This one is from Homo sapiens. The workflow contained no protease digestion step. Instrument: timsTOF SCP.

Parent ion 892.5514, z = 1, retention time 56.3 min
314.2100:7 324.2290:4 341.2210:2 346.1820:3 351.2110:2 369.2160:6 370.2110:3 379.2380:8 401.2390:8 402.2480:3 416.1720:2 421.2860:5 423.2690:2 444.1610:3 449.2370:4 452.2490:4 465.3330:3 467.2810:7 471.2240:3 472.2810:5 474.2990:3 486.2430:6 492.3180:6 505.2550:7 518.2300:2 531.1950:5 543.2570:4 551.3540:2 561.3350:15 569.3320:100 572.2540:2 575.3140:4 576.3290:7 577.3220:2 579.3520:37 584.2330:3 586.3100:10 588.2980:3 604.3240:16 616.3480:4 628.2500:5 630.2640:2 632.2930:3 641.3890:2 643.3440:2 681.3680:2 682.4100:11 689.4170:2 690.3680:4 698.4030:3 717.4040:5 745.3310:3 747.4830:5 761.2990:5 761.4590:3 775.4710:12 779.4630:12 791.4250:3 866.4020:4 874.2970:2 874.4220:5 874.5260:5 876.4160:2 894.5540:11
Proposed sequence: LPLPASPVV
Assignment confidence: 0.99
Elemental formula: C43H73N9O11 | Calculated mass: 891.5430 Da | Precursor error: +1.3 ppm | Cleavages seen: 7 of 8 | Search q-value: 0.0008 | Taxon: Homo sapiens
Fragment ions: 569.3320 y6; 579.3520 b6; 561.3350 b6-H2O; 779.4630 y8; 775.4710 b8; 682.4100 y7; 379.2380 PLPA internal; 401.2390 y4; 314.2100 y3; 369.2160 LPAS internal; 492.3180 b5; 874.5260 prec-H2O; 472.2810 y5; 747.4830 a8; 421.2860 b4; 324.2290 b3; 452.2490 PASPV internal; 402.2480 y4 13C; 761.4590 y8-H2O; 474.2990 b5-H2O; 551.3540 a6